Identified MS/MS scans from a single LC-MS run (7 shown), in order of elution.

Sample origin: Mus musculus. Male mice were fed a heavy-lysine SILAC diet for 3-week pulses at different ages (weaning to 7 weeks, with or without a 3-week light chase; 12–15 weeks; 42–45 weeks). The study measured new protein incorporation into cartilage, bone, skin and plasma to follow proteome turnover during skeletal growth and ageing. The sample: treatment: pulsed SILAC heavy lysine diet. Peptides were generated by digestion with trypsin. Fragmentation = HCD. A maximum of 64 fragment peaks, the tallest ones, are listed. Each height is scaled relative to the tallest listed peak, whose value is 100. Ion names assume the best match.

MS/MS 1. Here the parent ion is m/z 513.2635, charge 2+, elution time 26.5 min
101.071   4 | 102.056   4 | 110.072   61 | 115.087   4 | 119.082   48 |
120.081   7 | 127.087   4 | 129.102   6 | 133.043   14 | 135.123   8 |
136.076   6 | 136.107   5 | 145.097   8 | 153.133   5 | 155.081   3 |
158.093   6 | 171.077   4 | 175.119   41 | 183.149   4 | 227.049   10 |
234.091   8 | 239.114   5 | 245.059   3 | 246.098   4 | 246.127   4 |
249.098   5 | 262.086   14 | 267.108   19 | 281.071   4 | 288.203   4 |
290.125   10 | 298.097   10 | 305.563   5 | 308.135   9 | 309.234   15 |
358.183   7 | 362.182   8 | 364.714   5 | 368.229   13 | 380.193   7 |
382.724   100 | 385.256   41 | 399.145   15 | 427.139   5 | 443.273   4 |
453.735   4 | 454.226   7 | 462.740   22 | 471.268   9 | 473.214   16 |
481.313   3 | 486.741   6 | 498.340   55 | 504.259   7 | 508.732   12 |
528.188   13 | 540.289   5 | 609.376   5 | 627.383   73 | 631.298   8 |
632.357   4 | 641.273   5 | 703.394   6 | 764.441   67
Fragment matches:
* 175.119 = y1+
* 288.203 = y2+
* 385.256 = y3+
* 498.340 = y4+
* 627.383 = y5+
* 764.441 = y6+
* 382.724 = y6++
* 462.740 = y7++
* 262.086 = b2+
* 399.145 = b3+
* 528.188 = b4+
* 641.273 = b5+
* 158.093 = y1-NH3+
* 368.229 = y3-NH3+
* 481.313 = y4-NH3+
* 609.376 = y5-H2O+
* 453.735 = y7-H2O++
* 454.226 = y7-NH3++
* 234.091 = a2+
* 504.259 = p-H2O++
* 239.114 = int. HE-CO
* 249.098 = int. HE-H2O
* 267.108 = int. HE
* 298.097 = int. C(cam)H
* 362.182 = int. HEL-H2O
* 380.193 = int. HEL
* 427.139 = int. C(cam)HE
* 102.056 = Imm-E
* 110.072 = Imm-H
* 133.043 = Imm-C(cam)
Interpretation: TC(cam)HELPIR (near certain, 99%)
Modifications: carbamidomethylation on C2; Monoisotopic mass: 1024.5124 Da; Observed mass: 1024.512 Da

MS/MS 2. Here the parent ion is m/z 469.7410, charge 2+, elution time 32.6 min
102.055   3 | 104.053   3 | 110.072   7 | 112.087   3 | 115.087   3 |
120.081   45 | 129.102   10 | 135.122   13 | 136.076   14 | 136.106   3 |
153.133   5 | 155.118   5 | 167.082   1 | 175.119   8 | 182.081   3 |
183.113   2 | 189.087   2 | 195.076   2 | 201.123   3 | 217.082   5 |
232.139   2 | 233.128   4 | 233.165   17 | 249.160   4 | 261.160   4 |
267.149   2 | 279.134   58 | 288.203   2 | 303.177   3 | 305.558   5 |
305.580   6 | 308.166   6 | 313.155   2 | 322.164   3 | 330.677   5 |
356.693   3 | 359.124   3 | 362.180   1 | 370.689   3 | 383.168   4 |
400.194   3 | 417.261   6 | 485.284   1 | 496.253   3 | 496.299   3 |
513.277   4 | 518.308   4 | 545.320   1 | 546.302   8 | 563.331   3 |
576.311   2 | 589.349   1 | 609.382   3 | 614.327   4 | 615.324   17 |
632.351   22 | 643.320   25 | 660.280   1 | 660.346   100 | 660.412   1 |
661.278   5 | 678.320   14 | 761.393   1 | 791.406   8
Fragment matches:
* 182.081 = y1+
* 279.134 = y2+
* 678.320 = y5+
* 791.406 = y6+
* 261.160 = b2+
* 417.261 = b3+
* 546.302 = b4+
* 660.346 = b5+
* 330.677 = b5++
* 643.320 = b5-NH3+
* 322.164 = b5-NH3++
* 370.689 = b6-NH3++
* 233.165 = a2+
* 518.308 = a4+
* 632.351 = a5+
* 400.194 = int. REN
* 513.277 = int. LREN
* 102.055 = Imm-E
* 112.087 = Imm-R-NH3
* 120.081 = Imm-F
* 136.076 = Imm-Y
Interpretation: FLRENPY (near certain, 98%)
Modifications: none; Monoisotopic mass: 937.4658 Da; Observed mass: 937.467 Da

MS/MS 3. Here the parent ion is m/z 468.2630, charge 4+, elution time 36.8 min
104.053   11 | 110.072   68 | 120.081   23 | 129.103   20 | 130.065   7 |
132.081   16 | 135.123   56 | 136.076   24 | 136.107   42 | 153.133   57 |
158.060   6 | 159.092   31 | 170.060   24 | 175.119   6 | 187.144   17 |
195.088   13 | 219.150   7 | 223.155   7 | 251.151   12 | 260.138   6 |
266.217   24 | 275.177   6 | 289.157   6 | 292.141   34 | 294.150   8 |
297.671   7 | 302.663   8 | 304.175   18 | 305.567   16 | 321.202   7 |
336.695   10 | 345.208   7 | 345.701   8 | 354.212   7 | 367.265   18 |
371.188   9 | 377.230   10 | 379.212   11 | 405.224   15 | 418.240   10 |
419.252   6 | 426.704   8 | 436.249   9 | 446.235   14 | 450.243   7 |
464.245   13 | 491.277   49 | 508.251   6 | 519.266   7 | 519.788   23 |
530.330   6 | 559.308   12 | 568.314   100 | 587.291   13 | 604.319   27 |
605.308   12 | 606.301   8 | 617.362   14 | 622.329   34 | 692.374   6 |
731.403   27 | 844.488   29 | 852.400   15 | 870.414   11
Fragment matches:
* 153.133 = y1+
* 266.217 = y2+
* 367.265 = y3+
* 530.330 = y4+
* 617.362 = y5+
* 731.403 = y6+
* 844.488 = y7+
* 491.277 = y8++
* 519.788 = y9++
* 568.314 = y10++
* 379.212 = y10+++
* 321.202 = b2+
* 450.243 = b3+
* 622.329 = b5+
* 135.123 = y1-H2O+
* 136.107 = y1-NH3+
* 559.308 = y10-H2O++
* 304.175 = b2-NH3+
* 604.319 = b5-H2O+
* 605.308 = b5-NH3+
* 302.663 = b5-H2O++
* 195.088 = int. GH
* 223.155 = int. HL-CO
* 251.151 = int. HL
* 292.141 = int. PGH
* 405.224 = int. IPGH
* 436.249 = int. K(+6)EAT
* 519.266 = int. PGHLN
* 606.301 = int. PGHLNS
* 110.072 = Imm-H
* 136.076 = Imm-Y
* 159.092 = Imm-W
Interpretation: WK(+6)EATIPGHLNSYTIK(+6) (near certain, 99%)
Modifications: a heavy SILAC label on K2 and a heavy SILAC label on K16; Monoisotopic mass: 1869.0187 Da; Observed mass: 1869.023 Da

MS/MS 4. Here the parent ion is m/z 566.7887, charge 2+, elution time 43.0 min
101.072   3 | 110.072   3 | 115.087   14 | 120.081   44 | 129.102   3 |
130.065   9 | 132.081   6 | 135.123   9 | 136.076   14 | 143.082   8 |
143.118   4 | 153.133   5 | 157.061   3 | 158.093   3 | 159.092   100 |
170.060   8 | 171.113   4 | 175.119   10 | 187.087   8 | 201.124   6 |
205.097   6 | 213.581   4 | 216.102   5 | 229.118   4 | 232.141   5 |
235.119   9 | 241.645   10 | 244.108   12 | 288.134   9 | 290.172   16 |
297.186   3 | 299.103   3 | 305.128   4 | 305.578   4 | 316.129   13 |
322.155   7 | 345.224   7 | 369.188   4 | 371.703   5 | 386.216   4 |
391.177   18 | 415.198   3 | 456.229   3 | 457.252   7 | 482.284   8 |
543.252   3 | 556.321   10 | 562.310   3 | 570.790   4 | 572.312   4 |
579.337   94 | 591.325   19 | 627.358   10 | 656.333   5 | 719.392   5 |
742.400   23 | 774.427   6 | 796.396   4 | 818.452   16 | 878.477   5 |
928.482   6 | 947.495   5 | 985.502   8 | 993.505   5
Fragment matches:
* 175.119 = y1+
* 232.141 = y2+
* 345.224 = y3+
* 482.284 = y4+
* 241.645 = y4++
* 579.337 = y5+
* 290.172 = y5++
* 742.400 = y6+
* 371.703 = y6++
* 928.482 = y7+
* 985.502 = y8+
* 205.097 = b2+
* 391.177 = b3+
* 158.093 = y1-NH3+
* 562.310 = y5-NH3+
* 456.229 = y7-NH3++
* 187.087 = b2-H2O+
* 143.118 = int. LG-CO
* 171.113 = int. LG
* 235.119 = int. PH
* 244.108 = int. GW
* 110.072 = Imm-H
* 120.081 = Imm-F
* 136.076 = Imm-Y
* 159.092 = Imm-W
Interpretation: FGWYPHLGR (near certain, 99%)
Modifications: none; Monoisotopic mass: 1131.5614 Da; Observed mass: 1131.563 Da

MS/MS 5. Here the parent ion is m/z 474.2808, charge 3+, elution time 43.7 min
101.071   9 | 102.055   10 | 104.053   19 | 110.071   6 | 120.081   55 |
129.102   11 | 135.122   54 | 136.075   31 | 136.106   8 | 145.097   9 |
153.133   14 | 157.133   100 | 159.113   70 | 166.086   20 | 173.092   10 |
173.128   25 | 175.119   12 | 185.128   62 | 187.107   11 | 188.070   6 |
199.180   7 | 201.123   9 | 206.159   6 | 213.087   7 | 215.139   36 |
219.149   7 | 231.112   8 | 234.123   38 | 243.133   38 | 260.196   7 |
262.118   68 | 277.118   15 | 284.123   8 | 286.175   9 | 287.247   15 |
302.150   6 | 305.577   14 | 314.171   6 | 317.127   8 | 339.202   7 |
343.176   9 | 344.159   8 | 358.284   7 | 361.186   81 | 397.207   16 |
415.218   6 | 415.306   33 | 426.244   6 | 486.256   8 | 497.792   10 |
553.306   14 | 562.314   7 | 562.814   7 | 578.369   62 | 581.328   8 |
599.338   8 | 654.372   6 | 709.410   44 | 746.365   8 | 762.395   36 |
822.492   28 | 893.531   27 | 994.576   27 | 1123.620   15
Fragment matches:
* 153.133 = y1+
* 287.247 = y2+
* 358.284 = y3+
* 415.306 = y4+
* 578.369 = y5+
* 709.410 = y6+
* 822.492 = y7+
* 893.531 = y8+
* 994.576 = y9+
* 497.792 = y9++
* 1123.620 = y10+
* 562.314 = y10++
* 654.372 = y12++
* 185.128 = b2+
* 599.338 = b6+
* 135.122 = y1-H2O+
* 136.106 = y1-NH3+
* 553.306 = y10-H2O++
* 581.328 = b6-H2O+
* 157.133 = a2+
* 145.097 = int. TA-CO
* 173.092 = int. TA
* 206.159 = int. AK(+6)
* 215.139 = int. LE-CO
* 243.133 = int. LE
* 286.175 = int. TAL
* 314.171 = int. ALE
* 415.218 = int. ALET
* 426.244 = int. YGAK(+6)
* 102.055 = Imm-E
* 104.053 = Imm-M
* 136.075 = Imm-Y
* 562.814 = y10++ iso1
Interpretation: LALETALMYGAK(+6)K(+6) (near certain, 99%)
Modifications: a heavy SILAC label on K12 and a heavy SILAC label on K13; Monoisotopic mass: 1419.8198 Da; Observed mass: 1419.821 Da

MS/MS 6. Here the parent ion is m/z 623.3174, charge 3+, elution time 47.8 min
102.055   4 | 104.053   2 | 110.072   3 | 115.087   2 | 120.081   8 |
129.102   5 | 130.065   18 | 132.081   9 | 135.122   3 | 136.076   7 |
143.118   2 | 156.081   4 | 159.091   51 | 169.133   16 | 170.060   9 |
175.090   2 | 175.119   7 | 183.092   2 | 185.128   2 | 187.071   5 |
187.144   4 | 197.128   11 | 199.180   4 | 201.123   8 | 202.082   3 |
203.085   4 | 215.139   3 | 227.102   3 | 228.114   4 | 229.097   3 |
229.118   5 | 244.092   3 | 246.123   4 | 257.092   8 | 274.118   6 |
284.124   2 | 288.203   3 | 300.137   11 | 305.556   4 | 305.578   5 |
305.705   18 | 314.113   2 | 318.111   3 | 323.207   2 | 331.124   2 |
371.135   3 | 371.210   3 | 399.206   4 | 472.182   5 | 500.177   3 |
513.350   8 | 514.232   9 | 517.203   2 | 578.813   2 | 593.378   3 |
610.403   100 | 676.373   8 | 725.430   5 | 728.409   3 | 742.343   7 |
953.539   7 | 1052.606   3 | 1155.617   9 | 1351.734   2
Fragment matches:
* 175.119 = y1+
* 288.203 = y2+
* 513.350 = y4+
* 610.403 = y5+
* 305.705 = y5++
* 725.430 = y6+
* 953.539 = y8+
* 1052.606 = y9+
* 1155.617 = y10+
* 1351.734 = y12+
* 676.373 = y12++
* 274.118 = b2+
* 517.203 = b5+
* 593.378 = y5-NH3+
* 246.123 = a2+
* 169.133 = int. PV-CO
* 175.090 = int. VC-CO
* 187.071 = int. GE
* 197.128 = int. PV
* 201.123 = int. DI-CO
* 202.082 = int. SGG
* 203.085 = int. VC
* 227.102 = int. EP
* 229.118 = int. DI
* 244.092 = int. GGE
* 284.124 = int. GEP
* 300.137 = int. PVC
* 318.111 = int. CVD
* 323.207 = int. PPK
* 331.124 = int. SGGE
* 399.206 = int. PVCV
* 514.232 = int. PVCVD
* 102.055 = Imm-E
* 159.091 = Imm-W
Interpretation: WSGGEPVCVDIDPPKIR (near certain, 99%)
Modifications: none; Monoisotopic mass: 1866.9298 Da; Observed mass: 1866.930 Da

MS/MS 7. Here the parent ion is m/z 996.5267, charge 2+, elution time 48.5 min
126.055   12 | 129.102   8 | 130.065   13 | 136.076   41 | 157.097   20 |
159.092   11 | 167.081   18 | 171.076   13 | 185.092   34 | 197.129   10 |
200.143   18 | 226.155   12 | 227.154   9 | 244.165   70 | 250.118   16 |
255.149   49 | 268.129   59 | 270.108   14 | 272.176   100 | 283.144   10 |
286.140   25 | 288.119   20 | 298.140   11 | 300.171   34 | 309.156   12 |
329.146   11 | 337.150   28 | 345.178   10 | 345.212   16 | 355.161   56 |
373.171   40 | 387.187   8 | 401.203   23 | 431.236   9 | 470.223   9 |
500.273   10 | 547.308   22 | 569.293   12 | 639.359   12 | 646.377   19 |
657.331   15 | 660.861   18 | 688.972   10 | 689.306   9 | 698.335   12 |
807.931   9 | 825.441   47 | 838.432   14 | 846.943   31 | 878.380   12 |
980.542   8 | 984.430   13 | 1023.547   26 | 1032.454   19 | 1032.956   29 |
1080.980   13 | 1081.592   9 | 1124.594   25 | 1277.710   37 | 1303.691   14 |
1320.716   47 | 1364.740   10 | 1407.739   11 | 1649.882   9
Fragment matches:
* 244.165 = y2+
* 345.212 = y3+
* 547.308 = y5+
* 646.377 = y6+
* 1023.547 = y9+
* 1124.594 = y10+
* 1320.716 = y12+
* 660.861 = y12++
* 1407.739 = y13+
* 846.943 = y16++
* 300.171 = b2+
* 129.102 = y1-H2O+
* 226.155 = y2-H2O+
* 1303.691 = y12-NH3+
* 838.432 = y16-NH3++
* 272.176 = a2+
* 268.129 = int. PST-H2O
* 286.140 = int. PST
* 373.171 = int. PSTS
* 401.203 = int. TTTP
* 470.223 = int. PSTSP
* 569.293 = int. PSTSPV
* 136.076 = Imm-Y
* 159.092 = Imm-W
Interpretation: WLPSTSPVTGYR(cit)VTTTPK (very likely, 90%)
Modifications: citrullination on R12; Monoisotopic mass: 1991.0364 Da; Observed mass: 1991.039 Da